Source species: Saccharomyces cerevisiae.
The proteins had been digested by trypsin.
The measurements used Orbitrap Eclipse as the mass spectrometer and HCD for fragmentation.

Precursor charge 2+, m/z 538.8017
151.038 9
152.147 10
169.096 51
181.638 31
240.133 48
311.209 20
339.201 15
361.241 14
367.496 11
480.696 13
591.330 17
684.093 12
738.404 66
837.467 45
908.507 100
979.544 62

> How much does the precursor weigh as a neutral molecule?
Computed: 1075.589 Da. Method: (m/z − 1.00728) × 2.

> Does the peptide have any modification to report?
Nope.

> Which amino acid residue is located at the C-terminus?
Lysine, i.e. K.

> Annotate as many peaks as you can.
908.507 = y8, 738.404 = y6, 979.544 = y9, 169.096 = b2, 240.133 = b3, 837.467 = y7, 591.330 = y5, 339.201 = b4, 361.241 = y3

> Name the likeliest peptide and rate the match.
PAAVFTETLK - 99%

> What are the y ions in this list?
y3, y5, y6, y7, y8 and y9.

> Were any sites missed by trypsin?
No site was missed.

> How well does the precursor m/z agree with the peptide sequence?
m/z (calc) = 538.8030; error = -2.3 ppm.